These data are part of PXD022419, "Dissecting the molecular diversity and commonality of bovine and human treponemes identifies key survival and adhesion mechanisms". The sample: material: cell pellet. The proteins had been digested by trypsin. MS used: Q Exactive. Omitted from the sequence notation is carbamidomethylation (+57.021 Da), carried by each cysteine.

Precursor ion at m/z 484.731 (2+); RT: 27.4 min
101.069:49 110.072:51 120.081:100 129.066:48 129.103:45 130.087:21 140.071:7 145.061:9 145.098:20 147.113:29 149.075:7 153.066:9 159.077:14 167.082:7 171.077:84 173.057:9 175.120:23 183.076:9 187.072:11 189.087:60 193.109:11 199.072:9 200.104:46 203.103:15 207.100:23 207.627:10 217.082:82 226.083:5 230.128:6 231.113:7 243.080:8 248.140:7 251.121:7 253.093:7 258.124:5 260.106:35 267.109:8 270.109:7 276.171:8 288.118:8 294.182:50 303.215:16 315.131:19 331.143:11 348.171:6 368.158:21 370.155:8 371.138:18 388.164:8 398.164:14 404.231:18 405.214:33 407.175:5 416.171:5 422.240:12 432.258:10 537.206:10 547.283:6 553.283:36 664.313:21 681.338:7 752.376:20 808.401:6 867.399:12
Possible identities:
  TDAQMQFK, 99%
Modified residues: none; Share of listed intensity explained: 57%; Backbone bonds with an ion: 7 of 7; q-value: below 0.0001; From protein: Xanthine/uracil/vitamin C permease (HMPREF9195_01870, A0AA87NPQ9); Position in protein: 2-9; Measured neutral mass: 967.447 Da; Stretches of unproven order: none
Annotated peaks: y1 (147.11), y2 (294.18), y3 (422.24), y4 (553.28), y5 (681.34), y6 (752.38), y7 (867.40), b2 (217.08), b3 (288.12), b4 (416.17), y1-H2O (129.10), y1-NH3 (130.09), y2-H2O (276.17), y3-H2O (404.23), y3-NH3 (405.21), y5-NH3 (664.31), b2-H2O (199.07), b3-H2O (270.11), b4-H2O (398.16), a2 (189.09), DA-CO internal (159.08), DA internal (187.07), AQ internal (200.10), QM internal (260.11), DAQ internal (315.13), AQM internal (331.14), QMQ internal (388.16), MQF internal (407.18), Imm-F (120.08)